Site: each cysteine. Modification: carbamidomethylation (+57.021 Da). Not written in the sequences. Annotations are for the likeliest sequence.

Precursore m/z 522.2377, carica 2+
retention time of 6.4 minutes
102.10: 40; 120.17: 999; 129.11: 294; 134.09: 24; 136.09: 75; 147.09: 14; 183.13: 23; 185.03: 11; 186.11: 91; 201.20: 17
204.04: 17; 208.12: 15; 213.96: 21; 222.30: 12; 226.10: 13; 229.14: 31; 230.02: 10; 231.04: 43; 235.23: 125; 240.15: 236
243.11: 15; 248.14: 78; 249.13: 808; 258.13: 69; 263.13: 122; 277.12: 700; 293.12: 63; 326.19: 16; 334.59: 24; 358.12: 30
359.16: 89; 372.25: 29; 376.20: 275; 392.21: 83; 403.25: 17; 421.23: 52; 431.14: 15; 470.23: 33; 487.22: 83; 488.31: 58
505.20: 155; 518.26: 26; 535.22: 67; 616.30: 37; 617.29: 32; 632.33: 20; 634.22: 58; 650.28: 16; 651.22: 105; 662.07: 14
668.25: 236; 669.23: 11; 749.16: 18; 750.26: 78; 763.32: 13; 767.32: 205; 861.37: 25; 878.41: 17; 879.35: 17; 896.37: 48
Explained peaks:
134.09,y1 +D
248.14,y2 +N
505.20,y4 +EK
334.59,y5++ +Y
767.32,y6 +V
896.37,y7 +E
277.12,b2 +FE
231.04,y2-NH3
487.22,y4-H2O
651.22,y5-NH3
750.26,y6-NH3
249.13,a2
359.16,y3-NH3 or b3-NH3
376.20,y3 or b3
668.25,y5 or b5
136.09,immonium Y
Leading candidate: FEVYEKND
Probability: 0.99
Other possibilities: none in contention
Chemical formula: C47H66N10O17
Calculated mass: 1042.4607 Da
Share of listed intensity explained: 51%
Bonds covered: 6 of 7
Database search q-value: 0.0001

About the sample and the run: Proteins were digested with trypsin. The data come from Orbitrap Fusion Lumos. The fragment scans are low resolution (about ±0.5 m/z).